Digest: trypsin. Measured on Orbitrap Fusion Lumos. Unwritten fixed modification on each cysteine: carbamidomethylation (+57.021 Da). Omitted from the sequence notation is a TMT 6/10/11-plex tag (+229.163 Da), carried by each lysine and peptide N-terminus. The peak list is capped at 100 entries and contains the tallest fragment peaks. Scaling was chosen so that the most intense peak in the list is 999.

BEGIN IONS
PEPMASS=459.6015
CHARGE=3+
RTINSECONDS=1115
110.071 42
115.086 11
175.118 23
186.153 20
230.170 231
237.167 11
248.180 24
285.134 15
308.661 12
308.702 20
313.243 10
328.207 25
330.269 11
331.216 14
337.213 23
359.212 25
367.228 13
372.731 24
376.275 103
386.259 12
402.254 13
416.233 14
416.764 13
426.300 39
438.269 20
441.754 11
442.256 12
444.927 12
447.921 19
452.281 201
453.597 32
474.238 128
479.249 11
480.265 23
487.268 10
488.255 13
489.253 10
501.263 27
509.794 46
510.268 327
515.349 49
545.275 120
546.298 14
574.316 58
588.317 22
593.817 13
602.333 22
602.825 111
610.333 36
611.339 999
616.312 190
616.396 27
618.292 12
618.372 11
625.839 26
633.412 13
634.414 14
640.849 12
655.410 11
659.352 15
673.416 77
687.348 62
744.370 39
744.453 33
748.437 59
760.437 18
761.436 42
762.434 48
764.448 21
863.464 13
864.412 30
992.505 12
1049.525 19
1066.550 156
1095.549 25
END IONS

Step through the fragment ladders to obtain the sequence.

The precursor's neutral mass is 1375.783 Da, given m/z 459.6015 and charge 3+.

Take a proton (1.007) as the start and read the b series from the N-terminus:
b1 359.212: +358.205 = E with the terminal +229.16
b2 474.238: +115.026 = D
b3 545.275: +71.037 = A
b4 616.312: +71.037 = A
b5 687.348: +71.036 = A
b6 744.370: +57.022 = G
From the final b ion to the full peptide (MH+, water subtracted): 614.41 = a stretch that the mass alone does not identify

Putting the steps together: EDAAAG<614.41>. This is not a full sequence.

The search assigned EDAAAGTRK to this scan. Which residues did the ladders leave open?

614.41 = TRK[+229.1629] (calculated 614.407)
Total: 1375.783 Da calculated, 1375.783 Da from the precursor.

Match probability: 0.99
Ions assigned: 230.170 -> whole tag; 308.702 -> y3-NH3++; 331.216 -> a1+; 337.213 -> y4-NH3++; 359.212 -> b1+; 372.731 -> y5-NH3++; 376.275 -> y1+; 416.764 -> y6++; 452.281 -> y7++; 453.597 -> precursor-H2O+++; 474.238 -> b2+; 501.263 -> b8++; 509.794 -> y8++; 515.349 -> y2-NH3+; 545.275 -> b3+; 588.317 -> a4+; 616.312 -> b4+; 616.396 -> y3-NH3+; 659.352 -> a5+; 673.416 -> y4-NH3+; 687.348 -> b5+; 744.370 -> b6+; 744.453 -> y5-NH3+